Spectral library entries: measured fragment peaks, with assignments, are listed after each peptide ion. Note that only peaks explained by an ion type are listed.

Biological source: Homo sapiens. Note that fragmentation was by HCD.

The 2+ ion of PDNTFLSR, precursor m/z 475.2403
120.081 = 42 <Imm-F>
175.119 = 12 <y1>
185.092 = 26 <a2>
213.087 = 33 <b2>
245.124 = 4 <y2-NH3>
262.151 = 14 <y2>
327.129 = 14 <b3>
358.208 = 3 <y3-NH3>
375.235 = 19 <y3>
410.166 = 4 <b4-H2O>
428.177 = 5 <b4>
466.234 = 7 <prec-H2O^2>
466.728 = 16 <prec-NH3^2>
505.280 = 3 <y4-NH3>
522.303 = 38 <y4>
605.342 = 3 <y5-H2O>
623.351 = 31 <y5>
719.381 = 9 <y6-H2O>
720.369 = 14 <y6-NH3>
737.393 = 82 <y6>
834.409 = 8 <y7-H2O>
835.395 = 20 <y7-NH3>
852.419 = 100 <y7>
Confidence: firm

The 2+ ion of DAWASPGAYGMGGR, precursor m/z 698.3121
136.076 = 5 <Imm-Y>
159.078 = 5 <a2>
159.092 = 75 <Imm-W>
175.120 = 17 <y1>
226.119 = 10 <internal PGA>
345.153 = 4 <a3>
373.151 = 21 <b3>
433.203 = 10 <y9^2>
444.189 = 10 <b4>
477.228 = 9 <y5>
503.226 = 3 <a5>
531.219 = 4 <b5>
640.290 = 10 <y6>
711.325 = 5 <y7>
768.346 = 13 <y8>
865.400 = 100 <y9>
952.431 = 48 <y10>
1023.466 = 38 <y11>
Confidence: firm